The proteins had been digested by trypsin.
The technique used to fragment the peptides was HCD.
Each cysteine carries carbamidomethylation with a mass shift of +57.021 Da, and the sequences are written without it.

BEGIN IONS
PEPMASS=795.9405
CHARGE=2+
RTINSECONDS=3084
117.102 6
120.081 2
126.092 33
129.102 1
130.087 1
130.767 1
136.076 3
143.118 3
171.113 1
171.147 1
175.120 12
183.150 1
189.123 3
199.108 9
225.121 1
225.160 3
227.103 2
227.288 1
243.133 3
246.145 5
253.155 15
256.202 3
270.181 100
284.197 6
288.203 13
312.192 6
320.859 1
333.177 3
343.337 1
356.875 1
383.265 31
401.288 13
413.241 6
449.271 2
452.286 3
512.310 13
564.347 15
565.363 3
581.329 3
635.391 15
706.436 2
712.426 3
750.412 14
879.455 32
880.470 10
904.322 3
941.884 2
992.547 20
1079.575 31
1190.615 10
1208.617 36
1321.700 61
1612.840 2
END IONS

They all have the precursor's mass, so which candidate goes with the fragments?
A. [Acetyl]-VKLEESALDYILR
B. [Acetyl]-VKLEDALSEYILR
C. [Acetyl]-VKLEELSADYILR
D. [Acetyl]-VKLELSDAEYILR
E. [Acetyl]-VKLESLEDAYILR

[Acetyl]-VKLESLEDAYILR, candidate E. Count of matched b and y ions: 11 for A, 11 for B, 12 for C, 13 for D and 16 for E.

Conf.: 0.99
Annotation: 175.120 [y1]; 288.203 [y2]; 401.288 [y3]; 564.347 [y4]; 635.391 [y5]; 750.412 [y6]; 879.455 [y7]; 992.547 [y8]; 1079.575 [y9]; 1208.617 [y10]; 1321.700 [y11]; 270.181 [b2]; 383.265 [b3]; 512.310 [b4]; 712.426 [b6]; 1190.615 [b10]; 253.155 [b2-NH3]; 581.329 [b5-H2O]; 243.133 [internal LE]; 136.076 [imm(Y)]